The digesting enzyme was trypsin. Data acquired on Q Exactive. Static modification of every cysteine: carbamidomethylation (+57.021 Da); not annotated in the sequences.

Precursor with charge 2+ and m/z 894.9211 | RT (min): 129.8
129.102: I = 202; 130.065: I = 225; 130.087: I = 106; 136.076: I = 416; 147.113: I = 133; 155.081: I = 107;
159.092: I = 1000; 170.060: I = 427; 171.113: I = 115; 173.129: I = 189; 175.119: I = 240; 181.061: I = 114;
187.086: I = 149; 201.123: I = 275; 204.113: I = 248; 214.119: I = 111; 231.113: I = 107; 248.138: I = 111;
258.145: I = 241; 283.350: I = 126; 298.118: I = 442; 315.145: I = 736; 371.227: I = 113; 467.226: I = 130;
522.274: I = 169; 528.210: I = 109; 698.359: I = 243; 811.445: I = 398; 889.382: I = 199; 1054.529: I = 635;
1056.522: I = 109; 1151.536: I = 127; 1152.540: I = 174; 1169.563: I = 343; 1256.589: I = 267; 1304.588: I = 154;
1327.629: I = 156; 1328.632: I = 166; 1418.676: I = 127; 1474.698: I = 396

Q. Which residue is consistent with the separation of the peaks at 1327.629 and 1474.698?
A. A gap of 147.069 fits phenylalanine (F), residue mass 147.068.

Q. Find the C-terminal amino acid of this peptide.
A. It is arginine (R).

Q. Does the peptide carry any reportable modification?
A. No modification to report.

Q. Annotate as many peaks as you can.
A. 175.119 = y1, 698.359 = y6, 811.445 = y7, 1054.529 = y10, 1169.563 = y11, 1256.589 = y12, 1327.629 = y13, 1474.698 = y14, 315.145 = b2, 1152.540 = y11-17, 298.118 = b2-17, 171.113 = int(IG), 467.226 = int(FGVY), 136.076 = imm Y, 159.092 = imm W, 1328.632 = y13 13C

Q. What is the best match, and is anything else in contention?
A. WQFASDGADIGFGVYR
Chance of being right: 99%
Also possible: n/a